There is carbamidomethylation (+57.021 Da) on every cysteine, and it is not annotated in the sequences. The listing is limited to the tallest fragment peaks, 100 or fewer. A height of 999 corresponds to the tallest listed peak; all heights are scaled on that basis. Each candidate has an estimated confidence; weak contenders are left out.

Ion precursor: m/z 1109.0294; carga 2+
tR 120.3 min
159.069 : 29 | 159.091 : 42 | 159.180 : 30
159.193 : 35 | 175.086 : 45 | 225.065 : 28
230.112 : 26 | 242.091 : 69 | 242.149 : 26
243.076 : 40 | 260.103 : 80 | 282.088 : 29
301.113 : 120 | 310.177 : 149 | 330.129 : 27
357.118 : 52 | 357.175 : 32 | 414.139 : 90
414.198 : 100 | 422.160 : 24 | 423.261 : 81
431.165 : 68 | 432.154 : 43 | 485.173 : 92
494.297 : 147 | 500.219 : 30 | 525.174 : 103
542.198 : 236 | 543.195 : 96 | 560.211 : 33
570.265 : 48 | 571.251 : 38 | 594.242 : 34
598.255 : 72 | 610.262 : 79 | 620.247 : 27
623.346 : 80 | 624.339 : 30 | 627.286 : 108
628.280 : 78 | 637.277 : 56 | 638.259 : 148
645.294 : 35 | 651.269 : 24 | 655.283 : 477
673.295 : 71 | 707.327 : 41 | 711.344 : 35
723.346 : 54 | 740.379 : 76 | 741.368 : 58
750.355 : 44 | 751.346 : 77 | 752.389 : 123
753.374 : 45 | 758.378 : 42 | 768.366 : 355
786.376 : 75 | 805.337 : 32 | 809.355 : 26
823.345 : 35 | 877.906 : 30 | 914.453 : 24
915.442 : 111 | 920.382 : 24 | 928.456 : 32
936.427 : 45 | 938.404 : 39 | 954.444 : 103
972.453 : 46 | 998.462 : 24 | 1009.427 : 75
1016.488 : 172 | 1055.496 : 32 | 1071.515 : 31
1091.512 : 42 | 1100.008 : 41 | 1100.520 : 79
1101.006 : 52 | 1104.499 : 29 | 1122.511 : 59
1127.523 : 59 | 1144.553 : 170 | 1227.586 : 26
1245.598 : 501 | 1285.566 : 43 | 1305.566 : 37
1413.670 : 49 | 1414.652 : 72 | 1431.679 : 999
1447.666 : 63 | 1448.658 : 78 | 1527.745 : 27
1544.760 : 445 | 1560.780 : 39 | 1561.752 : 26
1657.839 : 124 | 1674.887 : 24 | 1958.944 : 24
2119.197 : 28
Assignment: GW[Oxidation]GDQLIWTQTYEEALYK
Conf.: more likely than not, 75%
Other candidates: another sequence or form - less likely, 25%
Precursor neutral mass: 2216.044 Da
Marked peaks: 159.091 immonium W, 230.112 int(TQ), 242.091 b(2)-H2O, 242.149 int(QL), 260.103 b(2), 301.113 int(GDQ), 310.177 y(2), 330.129 int(EEA), 357.175 int(DQL), 414.139 b(4)-H2O, 414.198 int(GDQL), 423.261 y(3), 432.154 b(4), 494.297 y(4), 542.198 b(5)-H2O, 560.211 b(5), 623.346 y(5), 655.283 b(6)-H2O, 673.295 b(6), 707.327 y(11)-H2O++, 752.389 y(6), 758.378 a(7), 768.366 b(7)-H2O, 786.376 b(7), 915.442 y(7), 954.444 b(8)-H2O, 972.453 b(8), 1016.488 y(8), 1055.496 b(9)-H2O, 1071.515 y(17)-H2O++, 1100.008 p-H2O++, 1100.520 p-NH3++, 1127.523 y(9)-NH3, 1144.553 y(9), 1227.586 y(10)-H2O, 1245.598 y(10), 1285.566 b(11)-NH3, 1413.670 y(11)-H2O, 1414.652 y(11)-NH3, 1431.679 y(11), 1447.666 b(12)-H2O, 1448.658 b(12)-NH3, 1527.745 y(12)-NH3, 1544.760 y(12), 1657.839 y(13)

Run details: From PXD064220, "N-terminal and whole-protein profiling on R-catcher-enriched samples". Species of origin: Homo sapiens. The proteins had been digested by trypsin. Instrument: Q Exactive; fragmentation: HCD.